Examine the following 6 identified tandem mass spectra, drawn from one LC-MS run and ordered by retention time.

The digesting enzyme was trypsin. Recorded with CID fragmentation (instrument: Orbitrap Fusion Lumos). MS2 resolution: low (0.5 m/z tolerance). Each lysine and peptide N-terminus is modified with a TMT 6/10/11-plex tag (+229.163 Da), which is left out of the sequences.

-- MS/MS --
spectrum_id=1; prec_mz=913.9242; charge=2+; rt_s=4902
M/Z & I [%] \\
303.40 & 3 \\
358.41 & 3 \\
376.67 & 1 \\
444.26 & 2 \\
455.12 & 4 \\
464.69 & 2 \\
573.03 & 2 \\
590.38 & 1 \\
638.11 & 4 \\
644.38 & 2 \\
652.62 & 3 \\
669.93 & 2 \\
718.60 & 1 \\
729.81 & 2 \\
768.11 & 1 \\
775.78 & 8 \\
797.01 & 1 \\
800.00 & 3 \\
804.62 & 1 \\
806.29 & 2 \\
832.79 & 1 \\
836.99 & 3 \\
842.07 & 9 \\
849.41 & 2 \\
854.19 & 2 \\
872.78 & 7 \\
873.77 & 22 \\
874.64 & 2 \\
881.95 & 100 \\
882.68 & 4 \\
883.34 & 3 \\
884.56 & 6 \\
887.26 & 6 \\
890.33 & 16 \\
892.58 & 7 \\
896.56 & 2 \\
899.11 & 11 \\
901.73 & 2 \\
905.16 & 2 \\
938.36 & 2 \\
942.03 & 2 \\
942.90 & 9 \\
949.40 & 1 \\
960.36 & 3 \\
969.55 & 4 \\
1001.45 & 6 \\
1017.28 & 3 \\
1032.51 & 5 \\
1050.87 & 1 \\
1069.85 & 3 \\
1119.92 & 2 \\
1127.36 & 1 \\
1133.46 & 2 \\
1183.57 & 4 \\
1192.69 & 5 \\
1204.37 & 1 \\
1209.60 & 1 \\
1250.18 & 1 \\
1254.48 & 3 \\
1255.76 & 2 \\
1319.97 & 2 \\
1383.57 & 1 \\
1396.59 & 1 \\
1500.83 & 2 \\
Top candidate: VDEAGFEAAM(ox)EEQR (0.90)
Modifications: oxidation on M10
Mass error: -0.9 ppm
Explained intensity: 4%
Backbone bonds with an ion: 3 of 13
Order not fixed by the main ion series: V1-E3, G5-E12, Q13-R14
Interpreted peaks: {"303.40": "y2", "644.38": "b4", "1183.57": "y10", "1254.48": "y11"}

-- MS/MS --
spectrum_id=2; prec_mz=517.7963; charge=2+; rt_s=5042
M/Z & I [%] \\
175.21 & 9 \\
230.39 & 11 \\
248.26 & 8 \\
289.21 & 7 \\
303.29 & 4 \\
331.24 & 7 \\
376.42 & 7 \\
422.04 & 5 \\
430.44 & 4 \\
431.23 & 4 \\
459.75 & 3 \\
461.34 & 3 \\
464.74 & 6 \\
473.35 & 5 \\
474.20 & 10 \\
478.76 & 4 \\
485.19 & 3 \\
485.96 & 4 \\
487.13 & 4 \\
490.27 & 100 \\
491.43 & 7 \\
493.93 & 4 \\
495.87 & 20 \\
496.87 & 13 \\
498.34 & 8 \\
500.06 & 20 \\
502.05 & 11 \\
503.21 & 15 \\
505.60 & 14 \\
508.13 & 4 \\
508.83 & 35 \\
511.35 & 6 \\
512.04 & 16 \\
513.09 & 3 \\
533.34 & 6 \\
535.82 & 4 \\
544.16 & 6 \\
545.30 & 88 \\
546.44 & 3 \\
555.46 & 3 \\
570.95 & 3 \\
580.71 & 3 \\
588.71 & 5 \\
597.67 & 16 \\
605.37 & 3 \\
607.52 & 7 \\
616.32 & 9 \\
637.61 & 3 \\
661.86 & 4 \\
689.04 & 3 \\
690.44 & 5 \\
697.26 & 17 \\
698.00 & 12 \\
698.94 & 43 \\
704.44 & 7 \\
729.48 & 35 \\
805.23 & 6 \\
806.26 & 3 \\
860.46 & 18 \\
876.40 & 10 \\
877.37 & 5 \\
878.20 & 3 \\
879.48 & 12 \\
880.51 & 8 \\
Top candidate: TVDALMR (0.98)
Modifications: only the fixed ones
Mass error: -1.2 ppm
Explained intensity: 45%
Backbone bonds with an ion: 6 of 6
Order not fixed by the main ion series: none
Interpreted peaks: {"175.21": "y1", "289.21": "y2-NH3", "331.24": "b1", "490.27": "y4", "491.43": "y4 M+1", "508.83": "p-H2O 2+", "545.30": "b3", "546.44": "b3 M+1", "605.37": "y5", "616.32": "b4", "704.44": "y6", "729.48": "b5", "860.46": "b6"}

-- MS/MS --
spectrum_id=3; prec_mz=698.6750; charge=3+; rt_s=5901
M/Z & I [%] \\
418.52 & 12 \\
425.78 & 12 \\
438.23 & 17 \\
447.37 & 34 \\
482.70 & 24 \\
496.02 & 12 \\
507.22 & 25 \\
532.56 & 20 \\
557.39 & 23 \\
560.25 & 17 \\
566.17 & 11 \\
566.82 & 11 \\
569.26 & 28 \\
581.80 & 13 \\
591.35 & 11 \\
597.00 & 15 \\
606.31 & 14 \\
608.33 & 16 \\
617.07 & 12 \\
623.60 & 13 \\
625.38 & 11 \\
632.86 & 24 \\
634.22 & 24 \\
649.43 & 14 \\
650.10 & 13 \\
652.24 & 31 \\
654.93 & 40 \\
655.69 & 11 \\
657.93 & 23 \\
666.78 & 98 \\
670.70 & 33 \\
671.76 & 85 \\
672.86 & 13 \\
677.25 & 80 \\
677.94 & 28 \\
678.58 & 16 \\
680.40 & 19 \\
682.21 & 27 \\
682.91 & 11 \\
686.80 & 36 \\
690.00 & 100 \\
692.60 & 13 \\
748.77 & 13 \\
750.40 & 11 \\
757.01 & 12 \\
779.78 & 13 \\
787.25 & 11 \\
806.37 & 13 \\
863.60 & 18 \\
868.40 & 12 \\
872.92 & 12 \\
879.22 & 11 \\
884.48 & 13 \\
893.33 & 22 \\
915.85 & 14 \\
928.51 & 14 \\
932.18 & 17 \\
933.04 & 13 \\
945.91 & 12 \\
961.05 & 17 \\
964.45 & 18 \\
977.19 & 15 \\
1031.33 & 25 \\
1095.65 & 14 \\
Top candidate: GYDSAGLAVVDAEGHM(ox)TR (0.98)
Modifications: oxidation on M16
Mass error: -0.9 ppm
Explained intensity: 23%
Backbone bonds with an ion: 8 of 17
Order not fixed by the main ion series: G1-S4, D11-G14, H15-R18
Interpreted peaks: {"447.37": "b7 2+", "560.25": "y4", "581.80": "b10 2+", "634.22": "b4-H2O", "652.24": "b4", "657.93": "y12 2+", "677.25": "y13-H2O 2+", "686.80": "y13 2+", "893.33": "b7", "964.45": "b8", "1031.33": "y9"}

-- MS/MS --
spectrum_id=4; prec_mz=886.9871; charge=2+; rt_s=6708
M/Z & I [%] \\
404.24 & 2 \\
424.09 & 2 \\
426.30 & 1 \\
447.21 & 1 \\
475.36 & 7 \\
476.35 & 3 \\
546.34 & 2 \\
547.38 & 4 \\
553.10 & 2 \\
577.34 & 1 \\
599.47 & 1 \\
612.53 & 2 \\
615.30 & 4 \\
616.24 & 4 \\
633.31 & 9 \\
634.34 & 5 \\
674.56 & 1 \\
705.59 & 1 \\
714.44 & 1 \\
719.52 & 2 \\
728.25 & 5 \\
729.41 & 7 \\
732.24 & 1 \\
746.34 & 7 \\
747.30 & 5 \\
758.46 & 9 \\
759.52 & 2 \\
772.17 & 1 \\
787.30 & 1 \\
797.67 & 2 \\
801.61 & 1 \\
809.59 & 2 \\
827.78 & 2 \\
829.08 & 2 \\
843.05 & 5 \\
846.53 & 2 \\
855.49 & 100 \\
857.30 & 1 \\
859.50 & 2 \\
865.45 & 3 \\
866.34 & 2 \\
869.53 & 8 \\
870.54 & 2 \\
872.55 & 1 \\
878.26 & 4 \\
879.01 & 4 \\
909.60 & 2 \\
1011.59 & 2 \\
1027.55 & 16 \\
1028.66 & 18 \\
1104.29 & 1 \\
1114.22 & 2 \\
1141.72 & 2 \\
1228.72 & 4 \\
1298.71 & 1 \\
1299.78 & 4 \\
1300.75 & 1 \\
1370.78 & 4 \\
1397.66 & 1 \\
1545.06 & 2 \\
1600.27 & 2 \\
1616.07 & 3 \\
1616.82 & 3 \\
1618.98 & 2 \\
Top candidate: SSAASIPLNVEAQTR (0.99)
Modifications: only the fixed ones
Mass error: -2.0 ppm
Explained intensity: 16%
Backbone bonds with an ion: 3 of 14
Order not fixed by the main ion series: S1-A4, P7-R15
Interpreted peaks: {"546.34": "b4", "615.30": "b5-H2O", "633.31": "b5", "634.34": "b5 M+1", "728.25": "b6-H2O", "746.34": "b6", "1027.55": "y9", "1141.72": "a10"}

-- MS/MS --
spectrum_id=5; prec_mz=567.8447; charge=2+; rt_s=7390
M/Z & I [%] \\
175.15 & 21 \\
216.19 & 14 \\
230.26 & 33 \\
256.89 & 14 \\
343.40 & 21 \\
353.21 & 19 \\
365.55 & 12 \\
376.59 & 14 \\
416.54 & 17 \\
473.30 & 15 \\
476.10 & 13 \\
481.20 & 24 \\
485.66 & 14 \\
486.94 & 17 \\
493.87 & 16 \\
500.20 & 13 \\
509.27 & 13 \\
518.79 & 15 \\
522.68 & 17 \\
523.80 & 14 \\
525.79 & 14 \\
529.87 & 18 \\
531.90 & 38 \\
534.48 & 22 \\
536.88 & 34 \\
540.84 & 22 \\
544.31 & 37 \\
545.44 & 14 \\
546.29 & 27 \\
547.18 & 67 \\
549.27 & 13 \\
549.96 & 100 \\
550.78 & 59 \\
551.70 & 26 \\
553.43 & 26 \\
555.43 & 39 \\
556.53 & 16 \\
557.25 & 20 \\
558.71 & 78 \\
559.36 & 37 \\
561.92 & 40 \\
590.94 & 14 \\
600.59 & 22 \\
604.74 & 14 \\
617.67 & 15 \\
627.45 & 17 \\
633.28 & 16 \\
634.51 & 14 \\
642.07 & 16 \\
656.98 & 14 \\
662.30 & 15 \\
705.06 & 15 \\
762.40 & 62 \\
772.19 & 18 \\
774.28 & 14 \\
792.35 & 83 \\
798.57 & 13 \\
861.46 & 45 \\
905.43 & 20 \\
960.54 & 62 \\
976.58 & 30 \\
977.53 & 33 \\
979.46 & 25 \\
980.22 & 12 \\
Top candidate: LSFGQVVR (0.99)
Modifications: only the fixed ones
Mass error: -1.0 ppm
Explained intensity: 23%
Backbone bonds with an ion: 5 of 7
Order not fixed by the main ion series: F3-Q5
Interpreted peaks: {"175.15": "y1", "353.21": "y6 2+", "549.27": "a3", "558.71": "p-H2O 2+", "762.40": "b5", "792.35": "y7", "861.46": "b6", "960.54": "b7"}

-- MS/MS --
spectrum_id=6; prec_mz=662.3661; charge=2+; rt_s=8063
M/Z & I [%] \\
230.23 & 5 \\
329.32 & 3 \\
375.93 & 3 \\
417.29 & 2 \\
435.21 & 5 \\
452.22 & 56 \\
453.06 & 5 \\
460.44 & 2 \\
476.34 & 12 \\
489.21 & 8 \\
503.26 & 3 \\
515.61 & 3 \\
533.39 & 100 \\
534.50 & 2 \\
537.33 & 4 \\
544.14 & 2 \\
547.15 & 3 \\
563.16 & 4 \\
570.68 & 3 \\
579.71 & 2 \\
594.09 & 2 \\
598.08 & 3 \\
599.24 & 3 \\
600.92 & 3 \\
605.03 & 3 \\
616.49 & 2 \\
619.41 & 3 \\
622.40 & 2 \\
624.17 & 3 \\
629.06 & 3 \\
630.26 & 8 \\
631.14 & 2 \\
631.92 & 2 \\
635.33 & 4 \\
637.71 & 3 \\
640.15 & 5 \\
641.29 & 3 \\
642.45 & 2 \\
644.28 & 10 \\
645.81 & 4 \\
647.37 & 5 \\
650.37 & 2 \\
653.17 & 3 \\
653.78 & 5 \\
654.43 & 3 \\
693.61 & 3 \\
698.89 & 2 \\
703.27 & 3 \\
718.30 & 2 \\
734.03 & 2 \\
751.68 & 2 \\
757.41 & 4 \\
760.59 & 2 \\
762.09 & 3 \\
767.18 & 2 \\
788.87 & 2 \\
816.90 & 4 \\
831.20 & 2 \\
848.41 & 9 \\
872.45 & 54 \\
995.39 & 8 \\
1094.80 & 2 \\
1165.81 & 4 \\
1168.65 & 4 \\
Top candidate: VFPAIDYNR (0.99)
Modifications: only the fixed ones
Mass error: -0.7 ppm
Explained intensity: 38%
Backbone bonds with an ion: 5 of 8
Order not fixed by the main ion series: P3-A4, Y7-R9
Interpreted peaks: {"329.32": "b1", "435.21": "y3-NH3", "452.22": "y3", "453.06": "y3 M+1", "476.34": "b2", "644.28": "b4", "757.41": "b5", "848.41": "y7", "872.45": "b6", "995.39": "y8"}